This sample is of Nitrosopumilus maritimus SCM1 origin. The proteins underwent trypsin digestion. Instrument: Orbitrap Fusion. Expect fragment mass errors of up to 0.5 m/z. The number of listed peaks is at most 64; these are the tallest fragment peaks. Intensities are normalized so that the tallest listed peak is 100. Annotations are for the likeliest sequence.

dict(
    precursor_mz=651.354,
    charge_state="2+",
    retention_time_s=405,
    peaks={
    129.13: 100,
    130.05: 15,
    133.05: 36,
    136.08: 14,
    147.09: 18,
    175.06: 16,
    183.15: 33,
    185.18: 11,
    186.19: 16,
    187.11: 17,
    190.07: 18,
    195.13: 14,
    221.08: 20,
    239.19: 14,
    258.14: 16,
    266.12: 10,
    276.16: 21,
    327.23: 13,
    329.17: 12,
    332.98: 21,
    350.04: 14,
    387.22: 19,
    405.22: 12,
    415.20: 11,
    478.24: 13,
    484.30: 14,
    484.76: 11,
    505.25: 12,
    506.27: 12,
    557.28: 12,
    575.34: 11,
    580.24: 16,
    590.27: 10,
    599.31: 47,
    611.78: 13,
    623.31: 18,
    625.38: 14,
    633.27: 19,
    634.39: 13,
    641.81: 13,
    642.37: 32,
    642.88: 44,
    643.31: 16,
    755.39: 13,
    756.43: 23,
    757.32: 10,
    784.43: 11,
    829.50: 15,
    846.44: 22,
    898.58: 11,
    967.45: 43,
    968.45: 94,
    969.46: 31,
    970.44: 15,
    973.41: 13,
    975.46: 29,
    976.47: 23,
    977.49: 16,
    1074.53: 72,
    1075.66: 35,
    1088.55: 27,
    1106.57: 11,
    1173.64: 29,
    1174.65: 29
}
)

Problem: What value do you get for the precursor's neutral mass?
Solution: Computed: 1300.693 Da. Method: (m/z − 1.00728) × 2.

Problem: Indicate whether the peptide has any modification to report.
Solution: No modification to report.

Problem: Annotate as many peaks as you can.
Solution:
* 129.13 = y1-H2O
* 147.09 = y1
* 258.14 = y2-H2O
* 276.16 = y2
* 327.23 = b3
* 387.22 = y3-H2O
* 405.22 = y3
* 642.37 = precursor-H2O 2+
* 756.43 = a7
* 784.43 = b7
* 846.44 = y7
* 975.46 = y8
* 976.47 = y8 isotope
* 1074.53 = y9
* 1075.66 = y9 isotope
* 1173.64 = y10

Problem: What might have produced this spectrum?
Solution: KVVEQAELEEK
Chance of being right: 99%